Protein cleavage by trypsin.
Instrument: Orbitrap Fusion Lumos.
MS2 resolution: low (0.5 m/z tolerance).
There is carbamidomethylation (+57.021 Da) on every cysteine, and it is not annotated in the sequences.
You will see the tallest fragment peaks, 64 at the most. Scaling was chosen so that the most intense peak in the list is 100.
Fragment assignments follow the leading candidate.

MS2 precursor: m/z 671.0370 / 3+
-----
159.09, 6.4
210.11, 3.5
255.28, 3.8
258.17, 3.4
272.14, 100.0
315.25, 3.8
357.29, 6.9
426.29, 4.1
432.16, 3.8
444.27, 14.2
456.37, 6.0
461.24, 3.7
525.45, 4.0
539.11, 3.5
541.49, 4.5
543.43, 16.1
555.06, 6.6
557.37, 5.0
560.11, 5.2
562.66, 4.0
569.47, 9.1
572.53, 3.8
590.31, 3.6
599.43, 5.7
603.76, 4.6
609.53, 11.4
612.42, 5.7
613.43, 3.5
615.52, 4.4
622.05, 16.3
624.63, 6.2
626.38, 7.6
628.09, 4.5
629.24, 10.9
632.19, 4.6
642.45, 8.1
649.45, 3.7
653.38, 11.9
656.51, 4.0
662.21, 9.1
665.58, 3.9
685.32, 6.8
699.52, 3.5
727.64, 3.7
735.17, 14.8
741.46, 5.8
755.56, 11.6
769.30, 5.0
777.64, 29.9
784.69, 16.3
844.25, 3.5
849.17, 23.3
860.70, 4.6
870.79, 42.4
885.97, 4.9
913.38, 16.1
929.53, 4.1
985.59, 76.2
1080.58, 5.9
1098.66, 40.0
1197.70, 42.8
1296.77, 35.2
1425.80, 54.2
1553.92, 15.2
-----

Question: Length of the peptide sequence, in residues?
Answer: Its length is 18 residues.

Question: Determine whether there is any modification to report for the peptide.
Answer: No, nothing to report.

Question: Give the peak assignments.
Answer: [(272.14, "y(2) +PR"), (741.46, "y(7)"), (629.24, "y(11)++"), (735.17, "y(13)++ +VL"), (784.69, "y(14)++ +V"), (849.17, "y(15)++ +E"), (913.38, "y(16)++ +K"), (315.25, "b(3) +SVK"), (444.27, "b(4) +E"), (543.43, "b(5) +V"), (642.45, "b(6) +V"), (755.56, "b(7) +L"), (870.79, "b(16)++"), (255.28, "y(2)-NH3"), (426.29, "b(4)-H2O"), (525.45, "b(5)-H2O"), (159.09, "a(2)")]

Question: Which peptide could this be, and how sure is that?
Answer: SVKEVVLPFDRLPGSDPR (very strong, 98%)